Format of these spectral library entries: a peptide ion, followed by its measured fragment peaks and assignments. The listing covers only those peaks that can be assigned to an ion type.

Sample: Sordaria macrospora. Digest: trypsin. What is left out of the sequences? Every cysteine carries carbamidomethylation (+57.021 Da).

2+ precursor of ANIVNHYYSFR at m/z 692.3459
110.07 14 imm H
120.08 3 imm F
136.07 3 imm Y
169.06 9 b2-NH3
175.12 14 y1
185.16 3 internal IV-CO
186.09 92 b2
200.14 3 internal NI-CO
213.16 1 internal IV
228.13 3 internal NI
252.11 5 internal NH
271.18 11 a3
273.13 2 internal HY-CO
299.17 44 b3
301.13 1 internal HY
305.16 1 y2-NH3
322.18 2 y2
327.20 3 internal NIV
351.17 3 internal VNH
370.24 2 a4
398.24 4 b4
409.22 11 y3
436.70 5 y6 2+
485.21 1 y7-NH3 2+
493.73 7 y7 2+
543.26 7 y8 2+
572.28 24 y4
599.80 7 y9 2+
648.31 1 y10-NH3 2+
649.34 7 b6
718.31 2 y5-NH3
735.34 44 y5
855.37 2 y6-NH3
872.40 50 y6
969.42 10 y7-NH3
975.46 2 b8
986.45 100 y7
1085.51 58 y8
1198.60 11 y9
Probability correct: 99%

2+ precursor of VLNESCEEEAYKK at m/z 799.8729
129.10 42 y1-H2O
130.09 8 y1-NH3
147.11 16 y1
185.16 78 a2
213.16 38 b2
216.10 6 internal NE-CO
226.08 9 internal NE-H2O
228.13 8 internal LN
244.09 25 internal NE
257.20 3 y2-H2O
275.21 14 y2
292.16 6 internal YK
327.20 21 b3
330.13 4 internal EEA
331.12 6 internal NES
438.27 19 y3
509.31 22 y4
638.35 7 y5
693.80 38 y11 2+
750.33 23 y12 2+
767.39 12 y6
896.43 10 y7
1056.47 36 y8
1143.50 100 y9
1254.52 7 y10-H2O
1272.53 41 y10
1324.54 7 b11
1369.55 16 y11-NH3
1386.59 70 y11
Probability correct: 99%

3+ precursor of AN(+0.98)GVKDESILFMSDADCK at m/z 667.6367
147.11 2 y1
203.07 1 internal SD
219.08 2 internal MS
227.18 1 internal IL
233.16 10 internal LF-CO
251.12 14 internal FM-CO
261.16 8 internal LF
274.10 1 internal SDA
279.11 3 internal FM
289.13 5 y2-H2O
290.12 2 y2-NH3
307.14 52 y2
315.16 2 a4
343.16 3 b4
389.13 2 internal SDAD
400.22 2 internal N(+0.98)GVK
422.17 13 y3
449.22 1 b9-H2O 2+
471.25 5 b5
478.19 2 y8-H2O 2+
493.21 26 y4
608.24 21 y5
677.26 4 y6-H2O
695.27 100 y6
715.33 5 b7
784.35 20 b8-H2O
802.35 35 b8
808.30 6 y7-H2O
826.31 68 y7
887.44 3 a9
897.44 15 b9-H2O
898.42 2 b9-NH3
915.44 92 b9
955.36 2 y8-H2O
973.37 60 y8
1000.53 3 a10
1010.50 8 b10-H2O
1028.53 50 b10
1086.45 13 y9
1157.58 2 b11-H2O
1175.60 12 b11
Probability correct: 95%